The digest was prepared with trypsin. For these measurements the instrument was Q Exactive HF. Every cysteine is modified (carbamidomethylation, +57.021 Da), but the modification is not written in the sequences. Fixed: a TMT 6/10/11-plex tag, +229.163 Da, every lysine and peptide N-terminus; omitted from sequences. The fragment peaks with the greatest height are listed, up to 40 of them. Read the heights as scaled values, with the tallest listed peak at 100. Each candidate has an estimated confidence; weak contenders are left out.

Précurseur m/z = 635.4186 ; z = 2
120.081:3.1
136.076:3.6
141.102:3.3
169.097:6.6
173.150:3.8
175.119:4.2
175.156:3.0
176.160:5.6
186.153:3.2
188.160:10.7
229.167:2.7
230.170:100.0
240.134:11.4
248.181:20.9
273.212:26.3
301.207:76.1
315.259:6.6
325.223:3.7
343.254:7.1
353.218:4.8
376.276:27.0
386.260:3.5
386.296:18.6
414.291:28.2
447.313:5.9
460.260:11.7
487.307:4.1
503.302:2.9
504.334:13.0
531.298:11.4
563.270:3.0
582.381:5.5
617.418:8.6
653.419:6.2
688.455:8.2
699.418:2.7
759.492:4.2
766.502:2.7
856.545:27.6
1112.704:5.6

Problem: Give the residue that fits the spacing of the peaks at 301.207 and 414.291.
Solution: Gap: 113.084 | Match: leucine or isoleucine (L/I) | Residue mass: 113.084

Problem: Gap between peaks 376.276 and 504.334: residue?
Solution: The residue mass of glutamine (Q) is 128.059, which matches the gap of 128.058.

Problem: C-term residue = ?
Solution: K (lysine).

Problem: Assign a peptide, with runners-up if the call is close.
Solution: AIPAALQK 0.99

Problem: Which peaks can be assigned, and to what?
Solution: intact tag at 230.170; b1 at 301.207; b2 at 414.291; y6 at 856.545; y1 at 376.276; a1 at 273.212; a2 at 386.296; y2 at 504.334; internal PAA at 240.134; y3 at 617.418; y4 at 688.455; internal PA at 169.097; b5 at 653.419; b4 at 582.381; internal IPAA at 353.218; y5 at 759.492; y2-NH3 at 487.307; internal PA-CO at 141.102; b6 at 766.502

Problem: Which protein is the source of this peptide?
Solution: 3-ketoacyl-CoA thiolase A, peroxisomal (Acaa1a, Q921H8), residues 324 to 331 (not unique: other genes encoding it, 1).

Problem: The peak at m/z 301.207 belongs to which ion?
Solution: m/z 301.207 is identified as b1, representing the first residue (A), charge 1+.